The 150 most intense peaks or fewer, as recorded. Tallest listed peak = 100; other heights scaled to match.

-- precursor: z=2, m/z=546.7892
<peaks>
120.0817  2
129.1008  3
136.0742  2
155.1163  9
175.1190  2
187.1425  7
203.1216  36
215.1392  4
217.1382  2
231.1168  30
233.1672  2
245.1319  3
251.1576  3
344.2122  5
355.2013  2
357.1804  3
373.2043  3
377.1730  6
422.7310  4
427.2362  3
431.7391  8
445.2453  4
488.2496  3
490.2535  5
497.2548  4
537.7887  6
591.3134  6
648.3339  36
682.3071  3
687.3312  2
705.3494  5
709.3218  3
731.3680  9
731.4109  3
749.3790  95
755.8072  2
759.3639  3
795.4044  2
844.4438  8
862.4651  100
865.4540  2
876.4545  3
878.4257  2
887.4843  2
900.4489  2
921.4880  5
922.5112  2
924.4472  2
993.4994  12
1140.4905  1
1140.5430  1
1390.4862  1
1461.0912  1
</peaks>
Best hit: VMLTGTLSDR
Probability correct: 99%
Calculated monoisotopic mass: 1091.5645 Da
Mass error: -0.6 ppm
Neutral mass: 1091.564 Da
Stretches of unproven order: S8-D9
Peak identities: {"175.1190": "y1", "377.1730": "y3", "490.2535": "y4", "591.3134": "y5", "648.3339": "y6", "749.3790": "y7", "862.4651": "y8", "431.7391": "y8++", "993.4994": "y9", "497.2548": "y9++", "231.1168": "b2", "445.2453": "b4", "731.3680": "y7-H2O", "844.4438": "y8-H2O", "422.7310": "y8-H2O++", "488.2496": "y9-H2O++", "427.2362": "b4-H2O", "900.4489": "b9-H2O", "203.1216": "a2", "537.7887": "precursor-H2O++", "187.1425": "internal LT-CO", "215.1392": "internal LT", "217.1382": "internal ML-CO", "245.1319": "internal ML"}

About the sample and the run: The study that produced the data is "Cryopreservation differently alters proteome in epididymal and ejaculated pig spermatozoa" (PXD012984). Sample organism: Sus scrofa domesticus. Sample details: material: spermatozoa. The sample was digested using trypsin. Measurements were performed with TripleTOF 5600 as the instrument.